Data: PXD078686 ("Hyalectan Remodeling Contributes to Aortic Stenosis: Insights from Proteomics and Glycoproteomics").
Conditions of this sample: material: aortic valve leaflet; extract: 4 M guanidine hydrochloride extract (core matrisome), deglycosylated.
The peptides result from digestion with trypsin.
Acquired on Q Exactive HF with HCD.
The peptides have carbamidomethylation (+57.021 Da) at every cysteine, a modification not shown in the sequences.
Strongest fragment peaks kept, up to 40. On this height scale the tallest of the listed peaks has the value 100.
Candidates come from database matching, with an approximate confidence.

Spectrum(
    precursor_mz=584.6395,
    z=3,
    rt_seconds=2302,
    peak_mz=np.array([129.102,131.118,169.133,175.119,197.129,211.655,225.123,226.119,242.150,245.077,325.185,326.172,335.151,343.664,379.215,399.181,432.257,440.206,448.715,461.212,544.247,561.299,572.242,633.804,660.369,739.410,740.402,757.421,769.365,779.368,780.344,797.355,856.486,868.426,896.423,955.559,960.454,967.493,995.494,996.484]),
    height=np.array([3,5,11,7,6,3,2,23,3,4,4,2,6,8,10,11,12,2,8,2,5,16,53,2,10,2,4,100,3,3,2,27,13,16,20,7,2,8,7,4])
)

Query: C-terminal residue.
Arginine, i.e. R.

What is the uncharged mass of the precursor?
Take the m/z, subtract 1.00728, multiply what remains by 3, and you get 1750.897 Da.

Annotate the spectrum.
175.119 [y1], 432.257 [y4], 561.299 [y5], 660.369 [y6], 757.421 [y7], 379.215 [y7^2+], 856.486 [y8], 955.559 [y9], 572.242 [b5], 335.151 [b6^2+], 797.355 [b7], 399.181 [b7^2+], 896.423 [b8], 448.715 [b8^2+], 995.494 [b9], 739.410 [y7-H2O], 440.206 [b8-NH3^2+], 544.247 [a5], 868.426 [a8], 967.493 [a9], 169.133 [int. VP-CO], 197.129 [int. VP], 226.119 [int. QP], 325.185 [int. PQV], 326.172 [int. PVE]

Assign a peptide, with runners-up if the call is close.
1) DRDGQPQVVPVEGSLR	0.99